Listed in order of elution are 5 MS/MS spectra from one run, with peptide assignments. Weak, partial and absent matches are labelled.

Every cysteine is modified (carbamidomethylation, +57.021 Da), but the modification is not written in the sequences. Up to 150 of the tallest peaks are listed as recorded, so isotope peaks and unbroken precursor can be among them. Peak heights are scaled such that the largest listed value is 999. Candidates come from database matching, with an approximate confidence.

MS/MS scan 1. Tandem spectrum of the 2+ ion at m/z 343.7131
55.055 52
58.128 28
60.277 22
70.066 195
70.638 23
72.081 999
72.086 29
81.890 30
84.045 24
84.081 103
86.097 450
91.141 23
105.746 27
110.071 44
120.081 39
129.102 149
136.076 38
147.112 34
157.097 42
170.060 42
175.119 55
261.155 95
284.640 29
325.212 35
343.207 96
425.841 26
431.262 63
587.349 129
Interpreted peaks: no assignments
Match: no peptide assigned

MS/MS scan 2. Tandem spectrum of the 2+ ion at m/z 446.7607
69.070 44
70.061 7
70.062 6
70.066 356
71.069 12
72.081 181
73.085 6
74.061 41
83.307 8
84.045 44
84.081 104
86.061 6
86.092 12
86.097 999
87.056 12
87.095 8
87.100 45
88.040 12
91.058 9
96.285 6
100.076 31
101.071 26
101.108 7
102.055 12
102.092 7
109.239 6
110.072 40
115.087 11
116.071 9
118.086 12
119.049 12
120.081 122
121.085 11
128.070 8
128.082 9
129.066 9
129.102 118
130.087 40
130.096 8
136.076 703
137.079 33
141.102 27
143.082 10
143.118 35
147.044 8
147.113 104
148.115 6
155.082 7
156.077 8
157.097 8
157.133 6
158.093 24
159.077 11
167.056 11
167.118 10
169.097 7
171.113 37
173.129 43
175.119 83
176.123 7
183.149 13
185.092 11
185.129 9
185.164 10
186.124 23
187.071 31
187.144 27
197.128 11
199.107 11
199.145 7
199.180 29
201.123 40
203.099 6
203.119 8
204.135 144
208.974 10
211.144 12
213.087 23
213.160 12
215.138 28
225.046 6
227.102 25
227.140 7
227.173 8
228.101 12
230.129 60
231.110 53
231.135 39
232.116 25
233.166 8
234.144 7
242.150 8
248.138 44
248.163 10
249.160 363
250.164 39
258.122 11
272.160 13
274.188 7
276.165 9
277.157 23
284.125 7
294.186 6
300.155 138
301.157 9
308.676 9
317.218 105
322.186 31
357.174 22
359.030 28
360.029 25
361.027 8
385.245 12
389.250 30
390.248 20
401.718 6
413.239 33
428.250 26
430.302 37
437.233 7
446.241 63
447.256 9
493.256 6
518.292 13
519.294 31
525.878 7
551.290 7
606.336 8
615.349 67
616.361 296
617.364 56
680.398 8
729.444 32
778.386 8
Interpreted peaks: y1 (147.113), y2 (204.135), y3 (317.218), y6 (616.361), y7 (729.444), b2 (277.157), y1-H2O (129.102), y1-NH3 (130.087), y2-H2O (186.124), y4-H2O (428.250), a2 (249.160), internal LG-CO (143.118), internal LG (171.113), internal GLE (300.155), internal LGLE (413.239), immonium E-H2O (84.045), immonium K-NH3 (84.081), immonium L/I (86.097), immonium K (101.108), immonium E (102.055), immonium Y (136.076), immonium L/I isotope (87.100), immonium Y isotope (137.079), y1 isotope (148.115), a2 isotope (250.164), internal GLE isotope (301.157), y6 isotope (617.364)
Match: YLGLEIGK
Probability correct: 0.50
Could also be: nothing close

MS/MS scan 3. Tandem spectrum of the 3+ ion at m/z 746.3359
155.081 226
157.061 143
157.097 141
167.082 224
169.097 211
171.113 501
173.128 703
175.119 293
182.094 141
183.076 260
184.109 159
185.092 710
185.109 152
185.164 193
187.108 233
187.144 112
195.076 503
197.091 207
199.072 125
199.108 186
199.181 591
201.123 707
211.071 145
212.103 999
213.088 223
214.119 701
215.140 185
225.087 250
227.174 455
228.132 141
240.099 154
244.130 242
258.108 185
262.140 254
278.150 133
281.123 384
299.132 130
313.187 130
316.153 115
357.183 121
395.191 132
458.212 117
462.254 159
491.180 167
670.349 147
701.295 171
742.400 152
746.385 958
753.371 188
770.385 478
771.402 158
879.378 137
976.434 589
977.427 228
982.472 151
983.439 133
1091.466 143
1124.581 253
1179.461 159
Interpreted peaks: no assignments
Match: unidentified

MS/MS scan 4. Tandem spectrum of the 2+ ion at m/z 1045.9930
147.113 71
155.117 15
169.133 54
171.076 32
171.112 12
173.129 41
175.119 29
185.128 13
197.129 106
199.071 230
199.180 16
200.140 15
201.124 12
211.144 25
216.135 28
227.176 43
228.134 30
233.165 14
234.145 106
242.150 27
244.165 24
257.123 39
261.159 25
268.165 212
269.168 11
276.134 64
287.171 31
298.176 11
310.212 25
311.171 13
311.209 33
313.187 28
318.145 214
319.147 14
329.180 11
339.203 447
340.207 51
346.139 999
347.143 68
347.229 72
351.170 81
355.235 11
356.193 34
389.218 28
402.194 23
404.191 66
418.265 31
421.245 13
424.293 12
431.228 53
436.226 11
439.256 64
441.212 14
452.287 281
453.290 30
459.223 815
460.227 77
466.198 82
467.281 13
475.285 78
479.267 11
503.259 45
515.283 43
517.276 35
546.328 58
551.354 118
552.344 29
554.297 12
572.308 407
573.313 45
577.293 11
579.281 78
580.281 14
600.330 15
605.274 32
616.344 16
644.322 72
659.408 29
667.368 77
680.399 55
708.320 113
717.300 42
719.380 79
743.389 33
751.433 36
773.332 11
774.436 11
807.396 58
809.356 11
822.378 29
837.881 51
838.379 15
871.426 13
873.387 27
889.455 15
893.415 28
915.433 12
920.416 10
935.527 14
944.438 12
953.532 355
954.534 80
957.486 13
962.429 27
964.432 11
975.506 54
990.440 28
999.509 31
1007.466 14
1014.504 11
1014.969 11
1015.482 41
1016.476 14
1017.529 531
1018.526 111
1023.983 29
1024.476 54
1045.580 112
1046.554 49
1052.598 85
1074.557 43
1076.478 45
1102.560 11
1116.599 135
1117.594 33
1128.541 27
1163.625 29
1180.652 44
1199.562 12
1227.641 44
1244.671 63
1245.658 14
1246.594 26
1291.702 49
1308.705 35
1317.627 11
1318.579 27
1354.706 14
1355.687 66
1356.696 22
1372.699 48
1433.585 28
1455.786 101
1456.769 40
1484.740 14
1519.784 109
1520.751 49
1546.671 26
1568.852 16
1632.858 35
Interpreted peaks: no assignments
Match: no confident match

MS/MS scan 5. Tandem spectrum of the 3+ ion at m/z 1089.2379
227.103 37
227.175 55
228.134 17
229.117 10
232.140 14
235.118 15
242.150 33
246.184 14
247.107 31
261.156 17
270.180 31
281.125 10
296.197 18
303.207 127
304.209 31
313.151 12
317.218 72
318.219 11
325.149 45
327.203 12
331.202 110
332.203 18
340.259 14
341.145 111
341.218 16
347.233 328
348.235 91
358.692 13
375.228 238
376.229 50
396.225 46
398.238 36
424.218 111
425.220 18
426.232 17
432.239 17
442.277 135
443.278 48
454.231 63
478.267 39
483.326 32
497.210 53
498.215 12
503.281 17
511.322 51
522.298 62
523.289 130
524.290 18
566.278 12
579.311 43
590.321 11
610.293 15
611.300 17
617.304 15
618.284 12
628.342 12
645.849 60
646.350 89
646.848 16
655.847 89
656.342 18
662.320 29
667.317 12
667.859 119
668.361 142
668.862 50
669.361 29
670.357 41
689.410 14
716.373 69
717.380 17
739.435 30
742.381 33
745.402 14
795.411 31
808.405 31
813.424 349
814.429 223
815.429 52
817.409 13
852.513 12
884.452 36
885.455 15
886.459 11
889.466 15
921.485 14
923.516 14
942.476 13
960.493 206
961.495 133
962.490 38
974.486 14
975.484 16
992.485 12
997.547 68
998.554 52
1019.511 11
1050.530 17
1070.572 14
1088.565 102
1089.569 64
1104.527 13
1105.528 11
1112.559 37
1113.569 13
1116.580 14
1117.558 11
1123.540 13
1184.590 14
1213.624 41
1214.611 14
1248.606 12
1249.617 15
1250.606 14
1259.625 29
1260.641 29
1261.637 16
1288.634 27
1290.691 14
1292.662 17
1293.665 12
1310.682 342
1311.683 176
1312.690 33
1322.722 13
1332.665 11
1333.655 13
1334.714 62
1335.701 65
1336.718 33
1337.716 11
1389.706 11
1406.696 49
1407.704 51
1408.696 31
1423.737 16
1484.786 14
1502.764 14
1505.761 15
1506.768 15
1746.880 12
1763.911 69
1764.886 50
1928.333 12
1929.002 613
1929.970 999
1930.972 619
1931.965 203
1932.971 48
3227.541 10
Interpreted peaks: y2 (261.156), y4 (503.281), y6 (745.402), y9 (1116.580), y10 (1213.624), y11 (1310.682), y11++ (655.847), y15 (1763.911), b3 (270.180), b4 (341.218), b5 (398.238), b6 (511.322), b8 (739.435), b9 (852.513), y11-H2O (1292.662), y15-NH3 (1746.880), b15-H2O (1484.786), a6 (483.326), y11-H2O isotope (1293.665), y11 isotope (1311.683), y11 2nd isotope (1312.690)
Match: GVIAGLIDIGETSLYPENLPPEEILELENK
Probability correct: 0.90
Could also be: nothing close
Formula: C147H237N33O50 | Calculated mass: 3264.7017 Da | Mass error: -3.0 ppm | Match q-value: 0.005

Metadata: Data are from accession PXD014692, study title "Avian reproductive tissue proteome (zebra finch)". Sample: Taeniopygia guttata. Proteolysis: trypsin. Fragmentation by HCD; spectra measured on Q Exactive.